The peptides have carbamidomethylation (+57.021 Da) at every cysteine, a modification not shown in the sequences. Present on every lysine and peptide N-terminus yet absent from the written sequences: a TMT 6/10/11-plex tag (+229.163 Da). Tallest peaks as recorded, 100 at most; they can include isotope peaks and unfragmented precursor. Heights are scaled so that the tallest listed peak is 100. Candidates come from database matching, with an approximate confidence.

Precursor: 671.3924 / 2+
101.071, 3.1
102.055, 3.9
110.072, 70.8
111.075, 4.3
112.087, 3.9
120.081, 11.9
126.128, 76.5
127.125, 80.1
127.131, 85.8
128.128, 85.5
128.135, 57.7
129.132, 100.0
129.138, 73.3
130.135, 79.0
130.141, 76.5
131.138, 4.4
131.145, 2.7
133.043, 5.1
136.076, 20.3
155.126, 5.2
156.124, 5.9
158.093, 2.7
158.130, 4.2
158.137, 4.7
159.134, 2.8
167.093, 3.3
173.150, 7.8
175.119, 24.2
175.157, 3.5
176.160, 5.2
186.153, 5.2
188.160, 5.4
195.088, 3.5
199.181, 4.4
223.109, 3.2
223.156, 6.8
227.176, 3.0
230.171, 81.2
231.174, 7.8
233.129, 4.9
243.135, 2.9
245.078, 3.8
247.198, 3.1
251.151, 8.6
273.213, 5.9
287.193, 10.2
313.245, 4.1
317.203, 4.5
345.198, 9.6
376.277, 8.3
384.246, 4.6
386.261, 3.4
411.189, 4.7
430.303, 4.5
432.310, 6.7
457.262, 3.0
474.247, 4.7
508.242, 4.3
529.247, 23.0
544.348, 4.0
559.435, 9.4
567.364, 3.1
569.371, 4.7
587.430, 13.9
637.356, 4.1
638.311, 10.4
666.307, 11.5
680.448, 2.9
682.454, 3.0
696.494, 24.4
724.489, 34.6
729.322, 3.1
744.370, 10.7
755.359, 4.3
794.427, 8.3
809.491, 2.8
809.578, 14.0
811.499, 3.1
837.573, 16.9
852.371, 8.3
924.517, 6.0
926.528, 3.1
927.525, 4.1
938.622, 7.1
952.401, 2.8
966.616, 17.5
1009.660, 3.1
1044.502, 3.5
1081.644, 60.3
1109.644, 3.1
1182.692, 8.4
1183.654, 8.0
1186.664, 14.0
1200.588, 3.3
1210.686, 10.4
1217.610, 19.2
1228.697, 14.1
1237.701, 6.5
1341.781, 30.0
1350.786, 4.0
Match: KHLEDEL
Estimated confidence: 90%
Other contenders: none
Monoisotopic mass: 1340.7706 Da
Explained intensity: 72%
Cleavages seen: 6 of 6
Protein match: Thioredoxin domain-containing protein 12 (TXNDC12, O95881)
Protein positions: 166-172
Order taken from the database: none
What each peak is:
755.359  y6+
587.430  b1+
724.489  b2+
837.573  b3+
966.616  b4+
1081.644  b5+
1210.686  b6+
243.135  y2-H2O+
559.435  a1+
696.494  a2+
809.578  a3+
938.622  a4+
1182.692  a6+
1341.781  prec+
102.055  E immonium
110.072  H immonium
230.171  intact tag
126.128  reporter
127.125  reporter
127.131  reporter
128.128  reporter
128.135  reporter
129.132  reporter
129.138  reporter
130.135  reporter
130.141  reporter
131.138  reporter
131.145  reporter
111.075  H immonium 13C
231.174  intact tag 13C

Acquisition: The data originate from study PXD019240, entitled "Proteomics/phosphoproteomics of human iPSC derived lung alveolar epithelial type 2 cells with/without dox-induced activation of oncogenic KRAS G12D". This one is from Homo sapiens. The sample: strain: iPSC line with NKX2-1 GFP and SFTPC tdTomato reporters; material: iPSC-derived alveolar epithelial type 2 cells; genotype: doxycycline-inducible KRAS G12D in AAVS1; extract: whole proteome; tmt mix: doxycycline vs vehicle. Digestion of the proteins employed trypsin. Instrument = Q Exactive HF-X. The software merged each recognised isotope cluster into one peak at charge 1.